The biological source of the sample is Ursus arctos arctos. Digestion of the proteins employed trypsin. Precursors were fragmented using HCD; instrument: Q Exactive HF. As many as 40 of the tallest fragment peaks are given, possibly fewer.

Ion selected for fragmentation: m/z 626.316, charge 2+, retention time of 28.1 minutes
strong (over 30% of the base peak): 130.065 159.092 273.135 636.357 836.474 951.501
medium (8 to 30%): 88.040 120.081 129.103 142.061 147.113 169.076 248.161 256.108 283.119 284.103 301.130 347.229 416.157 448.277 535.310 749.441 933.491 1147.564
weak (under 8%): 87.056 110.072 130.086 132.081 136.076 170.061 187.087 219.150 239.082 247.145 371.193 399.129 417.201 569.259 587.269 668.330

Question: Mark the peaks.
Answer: 87.056 a1, 88.040 imm. D, 129.103 y1-H2O, 130.086 y1-NH3, 147.113 y1, 159.092 imm. W, 248.161 y2, 273.135 a2, 283.119 b2-H2O, 284.103 b2-NH3, 301.130 b2, 347.229 y3, 399.129 b3-NH3, 416.157 b3, 417.201 int DSLT, 448.277 y4, 535.310 y5, 636.357 y6, 749.441 y7, 836.474 y8, 933.491 y9-H2O, 951.501 y9

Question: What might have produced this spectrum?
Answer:
  NWDSLTSTVTK [99%]

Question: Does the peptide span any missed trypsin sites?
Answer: It has none.